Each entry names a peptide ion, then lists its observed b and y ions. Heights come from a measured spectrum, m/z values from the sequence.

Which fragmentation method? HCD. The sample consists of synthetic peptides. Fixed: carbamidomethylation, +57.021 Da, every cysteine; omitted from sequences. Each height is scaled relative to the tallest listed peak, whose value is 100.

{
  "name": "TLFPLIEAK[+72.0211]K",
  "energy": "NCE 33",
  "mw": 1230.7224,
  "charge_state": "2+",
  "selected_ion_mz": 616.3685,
  "moz": [147.113, 215.139, 347.229, 362.207, 387.242, 418.266, 435.768, 459.260, 509.303, 547.309, 572.344, 660.393, 773.477, 870.529, 1017.598],
  "relInt": [5, 76, 13, 5, 1, 16, 50, 1, 17, 25, 1, 37, 26, 100, 28],
  "ion": ["y(1)", "b(2)", "y(2)", "b(3)", "y(6)²⁺", "y(3)", "y(7)²⁺", "b(4)", "y(8)²⁺", "y(4)", "b(5)", "y(5)", "y(6)", "y(7)", "y(8)"]
}

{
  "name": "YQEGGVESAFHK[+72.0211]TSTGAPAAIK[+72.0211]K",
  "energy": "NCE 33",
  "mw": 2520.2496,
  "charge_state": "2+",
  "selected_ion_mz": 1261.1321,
  "moz": [147.113, 292.129, 347.229, 421.172, 460.313, 531.350, 535.215, 699.440, 770.477, 827.499, 928.546, 1015.578, 1116.626, 1205.522, 1316.742, 1405.638, 1453.801, 1822.824],
  "relInt": [6, 20, 100, 6, 19, 18, 4, 43, 8, 4, 7, 6, 11, 11, 11, 9, 7, 8],
  "ion": ["y(1)", "b(2)", "y(2)", "b(3)", "y(3)", "y(4)", "b(5)", "y(6)", "y(7)", "y(8)", "y(9)", "y(10)", "y(11)", "b(11)", "y(12)", "b(12)", "y(13)", "b(17)"]
}

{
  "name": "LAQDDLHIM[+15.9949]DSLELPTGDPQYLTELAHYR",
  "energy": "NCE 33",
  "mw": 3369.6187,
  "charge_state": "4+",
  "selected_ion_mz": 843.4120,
  "moz": [175.119, 185.128, 297.156, 313.187, 338.182, 428.214, 475.241, 546.278, 584.769, 587.625, 628.285, 659.362, 695.859, 781.884, 788.405, 793.384, 880.934, 889.453, 906.468, 937.476, 1002.537, 1086.519, 1165.600, 1168.530, 1255.562, 1293.659, 1390.711, 1497.689, 1562.760, 1610.773],
  "relInt": [56, 23, 7, 7, 17, 6, 17, 18, 7, 10, 12, 19, 59, 9, 18, 15, 100, 76, 12, 8, 51, 8, 53, 10, 20, 16, 72, 20, 15, 8],
  "ion": ["y(1)", "b(2)", "y(7)³⁺", "b(3)", "y(2)", "b(4)", "y(3)", "y(4)", "b(10)²⁺", "y(15)³⁺", "b(11)²⁺", "y(5)", "y(11)²⁺", "y(13)²⁺", "y(6)", "b(7)", "y(15)²⁺", "y(7)", "b(8)", "y(16)²⁺", "y(8)", "y(28)³⁺", "y(9)", "b(10)", "b(11)", "y(10)", "y(11)", "b(13)", "y(13)", "b(14)"]
}

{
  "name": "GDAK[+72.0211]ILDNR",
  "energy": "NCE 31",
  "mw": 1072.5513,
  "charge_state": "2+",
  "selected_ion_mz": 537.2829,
  "moz": [173.056, 175.119, 244.093, 259.140, 289.162, 404.189, 415.740, 444.209, 451.259, 517.273, 557.293, 630.357, 670.377, 830.473, 901.510],
  "relInt": [10, 18, 13, 3, 68, 29, 8, 24, 4, 71, 6, 100, 1, 22, 8],
  "ion": ["b(2)", "y(1)", "b(3)", "y(4)²⁺", "y(2)", "y(3)", "y(6)²⁺", "b(4)", "y(7)²⁺", "y(4)", "b(5)", "y(5)", "b(6)", "y(6)", "y(7)"]
}

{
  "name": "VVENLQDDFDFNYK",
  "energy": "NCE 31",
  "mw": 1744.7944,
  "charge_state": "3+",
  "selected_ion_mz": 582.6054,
  "moz": [147.113, 199.144, 286.147, 310.176, 328.187, 442.230, 474.709, 555.314, 571.287, 686.314, 798.399, 833.383, 913.426, 948.410, 1063.437],
  "relInt": [100, 75, 31, 48, 23, 59, 11, 66, 45, 91, 13, 21, 5, 18, 37],
  "ion": ["y(1)", "b(2)", "y(4)²⁺", "y(2)", "b(3)", "b(4)", "y(7)²⁺", "b(5)", "y(4)", "y(5)", "b(7)", "y(6)", "b(8)", "y(7)", "y(8)"]
}

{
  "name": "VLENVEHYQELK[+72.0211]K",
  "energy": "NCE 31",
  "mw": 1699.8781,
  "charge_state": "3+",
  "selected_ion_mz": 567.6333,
  "moz": [147.113, 213.160, 347.229, 359.211, 460.313, 509.272, 573.793, 589.356, 623.327, 680.349, 717.414, 744.870, 777.894, 801.412, 880.477, 1017.536, 1146.579],
  "relInt": [100, 18, 9, 1, 12, 6, 6, 2, 9, 20, 3, 24, 1, 28, 5, 4, 4],
  "ion": ["y(1)", "b(2)", "y(2)", "y(5)²⁺", "y(3)", "y(7)²⁺", "y(8)²⁺", "y(4)", "y(9)²⁺", "y(10)²⁺", "y(5)", "y(11)²⁺", "b(12)²⁺", "y(12)²⁺", "y(6)", "y(7)", "y(8)"]
}

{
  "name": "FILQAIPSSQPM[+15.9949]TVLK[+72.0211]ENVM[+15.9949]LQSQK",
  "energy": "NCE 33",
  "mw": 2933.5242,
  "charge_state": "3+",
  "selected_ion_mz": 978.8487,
  "moz": [147.113, 261.160, 302.177, 362.203, 490.262, 573.340, 603.346, 686.424, 750.381, 963.493, 1092.535, 1292.651, 1405.736],
  "relInt": [42, 77, 16, 63, 40, 100, 31, 25, 45, 30, 41, 51, 53],
  "ion": ["y(1)", "b(2)", "y(5)²⁺", "y(3)", "y(4)", "b(5)", "y(5)", "b(6)", "y(6)", "y(8)", "y(9)", "y(10)", "y(11)"]
}